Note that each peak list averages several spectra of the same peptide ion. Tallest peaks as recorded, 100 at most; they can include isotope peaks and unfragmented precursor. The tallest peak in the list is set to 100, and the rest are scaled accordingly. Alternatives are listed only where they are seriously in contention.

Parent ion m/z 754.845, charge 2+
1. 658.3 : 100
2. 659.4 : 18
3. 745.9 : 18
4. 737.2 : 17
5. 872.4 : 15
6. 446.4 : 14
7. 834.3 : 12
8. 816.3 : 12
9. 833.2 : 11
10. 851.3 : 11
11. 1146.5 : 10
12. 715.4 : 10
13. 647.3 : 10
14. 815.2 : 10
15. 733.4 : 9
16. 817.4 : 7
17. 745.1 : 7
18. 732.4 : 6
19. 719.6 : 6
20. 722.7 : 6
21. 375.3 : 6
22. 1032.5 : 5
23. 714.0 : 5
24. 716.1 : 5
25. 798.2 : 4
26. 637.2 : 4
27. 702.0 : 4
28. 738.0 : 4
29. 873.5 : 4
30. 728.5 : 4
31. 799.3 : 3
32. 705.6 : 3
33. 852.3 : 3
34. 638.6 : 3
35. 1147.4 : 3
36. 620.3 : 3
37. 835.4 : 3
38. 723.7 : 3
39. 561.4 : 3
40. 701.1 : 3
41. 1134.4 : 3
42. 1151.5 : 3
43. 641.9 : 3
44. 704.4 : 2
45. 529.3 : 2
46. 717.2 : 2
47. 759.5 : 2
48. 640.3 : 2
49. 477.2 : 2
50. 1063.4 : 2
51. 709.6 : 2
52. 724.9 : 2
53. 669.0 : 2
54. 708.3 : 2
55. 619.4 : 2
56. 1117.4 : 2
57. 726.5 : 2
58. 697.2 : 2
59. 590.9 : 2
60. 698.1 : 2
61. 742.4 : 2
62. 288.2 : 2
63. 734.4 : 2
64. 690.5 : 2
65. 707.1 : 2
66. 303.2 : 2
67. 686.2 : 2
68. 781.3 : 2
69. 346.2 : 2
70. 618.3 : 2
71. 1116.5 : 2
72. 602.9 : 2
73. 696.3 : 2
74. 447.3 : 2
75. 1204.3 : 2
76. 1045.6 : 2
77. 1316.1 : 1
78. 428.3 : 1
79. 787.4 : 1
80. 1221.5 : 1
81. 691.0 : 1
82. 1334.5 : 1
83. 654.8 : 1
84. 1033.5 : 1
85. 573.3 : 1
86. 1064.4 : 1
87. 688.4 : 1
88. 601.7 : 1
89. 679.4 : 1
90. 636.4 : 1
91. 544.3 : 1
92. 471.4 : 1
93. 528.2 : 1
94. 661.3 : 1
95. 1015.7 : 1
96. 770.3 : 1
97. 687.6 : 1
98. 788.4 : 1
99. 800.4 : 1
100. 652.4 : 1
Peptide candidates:
1. TNM(+15.99)NC(+57.02)LTPDASLR, 0.99
PTMs: oxidation on M3 and carbamidomethylation on C5
Molecular formula: C59H101N19O23S2
Monoisotopic mass: 1507.6759 Da
Bond coverage: 10 of 12
From protein: Coatomer subunit beta (sec26, Q9UUF7)
Protein positions: 873-885
Species: Schizosaccharomyces pombe
Order not shown by the fragments: S11-R13
Peak identities: 375.3 y3; 446.4 y4; 447.3 y4 isotope; 477.2 b4; 561.4 y5; 637.2 b5; 640.3 y6-H2O; 647.3 y11++; 658.3 y6; 659.4 y6 isotope; 704.4 y12++; 745.9 precursor-H2O++; 759.5 y7; 833.2 b7-H2O; 834.3 b7-NH3; 835.4 b7-NH3 isotope; 851.3 b7; 852.3 b7 isotope; 872.4 y8; 873.5 y8 isotope; 1032.5 y9; 1033.5 y9 isotope; 1063.4 b9; 1064.4 b9 isotope; 1117.4 b10-NH3; 1134.4 b10; 1146.5 y10; 1147.4 y10 isotope

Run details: Organism: Schizosaccharomyces pombe. Fragmentation: CID. Fragment masses are of low resolution, good to about 0.5 m/z.